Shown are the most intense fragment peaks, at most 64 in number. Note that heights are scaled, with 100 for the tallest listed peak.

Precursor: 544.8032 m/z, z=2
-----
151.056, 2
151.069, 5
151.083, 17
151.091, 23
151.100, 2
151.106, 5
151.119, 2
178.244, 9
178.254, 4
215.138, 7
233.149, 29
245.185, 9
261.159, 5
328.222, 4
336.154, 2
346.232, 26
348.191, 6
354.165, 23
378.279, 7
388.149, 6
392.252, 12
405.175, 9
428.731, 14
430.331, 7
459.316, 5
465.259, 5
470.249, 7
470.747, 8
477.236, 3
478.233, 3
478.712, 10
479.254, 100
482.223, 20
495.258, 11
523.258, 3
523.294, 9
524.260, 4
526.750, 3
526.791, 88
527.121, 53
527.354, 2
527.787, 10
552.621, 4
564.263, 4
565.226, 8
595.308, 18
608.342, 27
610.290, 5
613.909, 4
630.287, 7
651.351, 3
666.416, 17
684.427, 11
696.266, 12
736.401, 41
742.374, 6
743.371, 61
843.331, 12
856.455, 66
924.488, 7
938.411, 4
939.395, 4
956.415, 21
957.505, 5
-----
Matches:
#1 QEFPQILTL (confident)
Mass error: +0.4 ppm
Share of listed intensity explained: 27%
Bond coverage: 5 of 8
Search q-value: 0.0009
Source protein: Endoplasmic reticulum aminopeptidase 1 (ERAP1, Q9NZ08)
Organism: Homo sapiens
Observed mass: 1087.592 Da
Interpreted peaks: b7 856.46, b6 743.37, y2 233.15, y3 346.23, y6-H2O 666.42, y6 684.43, b3 405.18, b5 630.29, y2-H2O 215.14, b3-NH3 388.15, b8 957.51, y4 459.32, y3-H2O 328.22
Likely interfering peptide: SYADQMFLL (2+), giving y2 245.19, y3 392.25, y4 523.29, b5 565.23, y5 651.35, b6 696.27, b7 843.33, b8 956.42

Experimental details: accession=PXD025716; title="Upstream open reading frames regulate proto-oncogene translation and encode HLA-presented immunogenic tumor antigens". Material from Homo sapiens was analysed. Conditions of this sample: material: CD34-enriched hematopoietic progenitor cells from mobilized blood; clinical group: benign (no hematological malignancy); extract: HLA class I peptides (W6/32 immunoaffinity); method: nano-LC-MS/MS, Orbitrap Fusion Lumos, CID, positive. Protease: none. Fragmentation technique: CID.